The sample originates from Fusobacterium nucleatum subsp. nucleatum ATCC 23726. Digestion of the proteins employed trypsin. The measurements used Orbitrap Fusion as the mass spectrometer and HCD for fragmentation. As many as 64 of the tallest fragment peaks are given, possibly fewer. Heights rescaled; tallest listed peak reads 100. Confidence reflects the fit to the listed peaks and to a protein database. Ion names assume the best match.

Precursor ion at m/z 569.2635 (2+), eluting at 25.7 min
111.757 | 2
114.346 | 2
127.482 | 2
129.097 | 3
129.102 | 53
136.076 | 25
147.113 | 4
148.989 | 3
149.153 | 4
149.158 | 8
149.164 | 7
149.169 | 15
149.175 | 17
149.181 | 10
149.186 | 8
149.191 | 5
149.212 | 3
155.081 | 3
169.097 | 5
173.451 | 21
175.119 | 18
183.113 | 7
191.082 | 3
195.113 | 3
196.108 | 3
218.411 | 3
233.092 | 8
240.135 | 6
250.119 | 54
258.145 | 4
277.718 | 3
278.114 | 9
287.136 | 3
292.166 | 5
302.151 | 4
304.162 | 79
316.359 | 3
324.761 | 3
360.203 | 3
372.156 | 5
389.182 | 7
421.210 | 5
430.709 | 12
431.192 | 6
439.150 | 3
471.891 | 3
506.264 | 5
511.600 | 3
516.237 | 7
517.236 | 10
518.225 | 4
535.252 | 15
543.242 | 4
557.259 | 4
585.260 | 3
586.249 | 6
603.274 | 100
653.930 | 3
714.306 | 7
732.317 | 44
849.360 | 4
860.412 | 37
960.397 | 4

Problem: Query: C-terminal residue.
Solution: Arginine [R].

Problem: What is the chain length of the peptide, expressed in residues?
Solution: A total of 9 residues.

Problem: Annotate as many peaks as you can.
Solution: 136.076 Y immonium, 175.119 y1, 240.135 internal KE-H2O, 250.119 a2, 258.145 internal KE, 278.114 b2, 287.136 y2-NH3, 292.166 internal YK, 304.162 y2, 389.182 b3-NH3, 421.210 internal YKE, 430.709 y7++, 517.236 b4-H2O, 518.225 b4-NH3, 535.252 b4, 585.260 y5-H2O, 586.249 y5-NH3, 603.274 y5, 714.306 y6-H2O, 732.317 y6, 860.412 y7

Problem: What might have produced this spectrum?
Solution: NYKEPSDER
Est. probability: 0.99
Alternatives: none